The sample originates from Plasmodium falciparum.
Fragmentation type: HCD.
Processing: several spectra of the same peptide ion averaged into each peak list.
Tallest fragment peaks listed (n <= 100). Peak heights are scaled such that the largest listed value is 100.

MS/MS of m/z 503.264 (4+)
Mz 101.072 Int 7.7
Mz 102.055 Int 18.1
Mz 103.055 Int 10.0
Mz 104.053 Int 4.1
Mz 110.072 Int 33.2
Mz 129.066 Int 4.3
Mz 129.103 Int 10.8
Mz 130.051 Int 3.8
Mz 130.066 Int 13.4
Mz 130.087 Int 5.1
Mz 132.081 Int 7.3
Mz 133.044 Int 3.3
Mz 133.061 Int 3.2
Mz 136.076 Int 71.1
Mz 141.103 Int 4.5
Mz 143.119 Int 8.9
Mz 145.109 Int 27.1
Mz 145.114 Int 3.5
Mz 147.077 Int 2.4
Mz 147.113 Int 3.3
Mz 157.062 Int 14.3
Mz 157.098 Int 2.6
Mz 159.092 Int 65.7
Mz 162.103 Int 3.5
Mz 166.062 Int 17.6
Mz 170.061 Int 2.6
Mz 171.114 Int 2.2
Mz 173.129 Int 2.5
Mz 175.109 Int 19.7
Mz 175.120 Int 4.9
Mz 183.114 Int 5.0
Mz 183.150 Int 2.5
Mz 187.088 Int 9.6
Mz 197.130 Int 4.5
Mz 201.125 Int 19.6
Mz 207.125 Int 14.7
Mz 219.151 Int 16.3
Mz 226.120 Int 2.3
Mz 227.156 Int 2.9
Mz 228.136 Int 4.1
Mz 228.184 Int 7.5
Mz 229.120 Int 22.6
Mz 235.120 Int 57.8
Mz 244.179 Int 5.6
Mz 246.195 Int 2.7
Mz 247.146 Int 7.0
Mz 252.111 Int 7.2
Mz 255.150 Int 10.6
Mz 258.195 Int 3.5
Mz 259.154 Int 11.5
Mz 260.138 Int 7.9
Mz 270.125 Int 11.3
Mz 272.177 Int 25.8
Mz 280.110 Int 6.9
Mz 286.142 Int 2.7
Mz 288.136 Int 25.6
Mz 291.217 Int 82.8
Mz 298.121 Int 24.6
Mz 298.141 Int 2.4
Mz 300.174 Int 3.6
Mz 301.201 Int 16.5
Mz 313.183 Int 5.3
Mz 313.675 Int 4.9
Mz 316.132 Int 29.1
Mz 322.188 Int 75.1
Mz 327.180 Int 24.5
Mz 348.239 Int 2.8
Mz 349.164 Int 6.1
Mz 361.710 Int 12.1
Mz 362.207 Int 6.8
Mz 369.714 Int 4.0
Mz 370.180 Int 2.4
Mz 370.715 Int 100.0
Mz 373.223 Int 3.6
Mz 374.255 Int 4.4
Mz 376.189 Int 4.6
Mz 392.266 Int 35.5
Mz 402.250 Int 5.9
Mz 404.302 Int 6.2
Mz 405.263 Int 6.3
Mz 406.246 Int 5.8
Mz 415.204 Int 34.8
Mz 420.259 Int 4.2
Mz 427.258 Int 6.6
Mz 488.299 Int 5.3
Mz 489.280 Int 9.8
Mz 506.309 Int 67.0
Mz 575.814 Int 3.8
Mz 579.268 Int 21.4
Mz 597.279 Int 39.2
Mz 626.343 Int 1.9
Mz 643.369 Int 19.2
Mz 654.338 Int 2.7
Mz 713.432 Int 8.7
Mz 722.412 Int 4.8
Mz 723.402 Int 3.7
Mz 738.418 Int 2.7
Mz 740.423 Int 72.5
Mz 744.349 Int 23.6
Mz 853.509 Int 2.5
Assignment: (+144.10)-NSSYFVEWIPHNTK(+144.10)
Assignment confidence: 0.99
Modifications: an iTRAQ 4-plex tag on the N-terminus and an iTRAQ 4-plex tag on K14
Chemical formula: C88[13C]6H136N22[15N]2O25
Calculated monoisotopic mass: 2009.0250 Da
Cleavages seen: 7 of 13
Protein's organism: Plasmodium falciparum
Annotated peaks:
y1: 291.217
y2: 392.266
y3: 506.309
y4: 643.369
y4(2+): 322.188
y5: 740.423
y5(2+): 370.715
y6: 853.509
y6(2+): 427.258
b1: 259.154
y2-H2O: 374.255
y3-H2O: 488.299
y3-NH3: 489.280
y4-NH3: 626.343
y4-H2O(2+): 313.183
y4-NH3(2+): 313.675
y5-H2O: 722.412
y5-NH3: 723.402
y5-H2O(2+): 361.710
y8-H2O(2+): 575.814
b3-H2O: 415.204
VE-CO internal: 201.125
PH-CO internal: 207.125
FV-CO internal: 219.151
VE internal: 229.120
PH internal: 235.120
FV internal: 247.146
HN internal: 252.111
WI-CO internal: 272.177
EW-CO internal: 288.136
EW-H2O internal: 298.121
WI internal: 300.174
EW internal: 316.132
PHN internal: 349.164
FVE internal: 376.189
imm E: 102.055
imm H: 110.072
imm Y: 136.076
imm W: 159.092
whole tag: 145.109
y5-H2O(2+) M+1: 362.207